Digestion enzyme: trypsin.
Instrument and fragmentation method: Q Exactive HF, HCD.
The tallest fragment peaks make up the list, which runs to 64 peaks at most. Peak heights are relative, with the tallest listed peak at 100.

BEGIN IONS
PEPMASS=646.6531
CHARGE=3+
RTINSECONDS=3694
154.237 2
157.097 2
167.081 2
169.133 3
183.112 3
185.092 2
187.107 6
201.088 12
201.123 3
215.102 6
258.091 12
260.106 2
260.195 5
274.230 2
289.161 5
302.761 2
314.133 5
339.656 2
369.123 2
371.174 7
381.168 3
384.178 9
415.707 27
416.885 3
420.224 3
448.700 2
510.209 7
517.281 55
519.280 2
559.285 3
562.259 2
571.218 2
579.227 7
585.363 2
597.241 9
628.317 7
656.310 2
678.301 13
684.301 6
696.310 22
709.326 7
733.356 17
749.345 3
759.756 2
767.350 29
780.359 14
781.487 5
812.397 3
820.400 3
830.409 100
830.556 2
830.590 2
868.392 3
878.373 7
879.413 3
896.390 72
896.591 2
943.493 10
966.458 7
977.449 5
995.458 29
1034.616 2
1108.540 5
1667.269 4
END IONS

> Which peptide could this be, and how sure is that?
HGWESVAEVLPSEPC(cam)LK, confident, 99%

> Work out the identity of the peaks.
157.097	int. PS-CO
167.081	int. PS-H2O
185.092	int. PS
187.107	int. SV
201.088	int. AE
258.091	int. PC(cam)
260.195	y(2)
314.133	int. PSE
339.656	b(6)-H2O^2
371.174	int. PC(cam)L
381.168	b(3)
384.178	b(7)^2
415.707	y(7)^2
420.224	y(3)
448.700	b(8)^2
510.209	b(4)
517.281	y(4)
571.218	int. PSEPC(cam)
579.227	b(5)-H2O
597.241	b(5)
628.317	y(5)-H2O
678.301	b(6)-H2O
684.301	int. PSEPC(cam)L
696.310	b(6)
733.356	y(6)
749.345	b(7)-H2O
767.350	b(7)
812.397	y(7)-H2O
830.409	y(7)
868.392	a(8)
878.373	b(8)-H2O
896.390	b(8)
943.493	y(8)
977.449	b(9)-H2O
995.458	b(9)
1108.540	b(10)

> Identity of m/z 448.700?
That peak, m/z 448.700, is b(8)^2: the first 8 residues (HGWESVAE), charge 2+.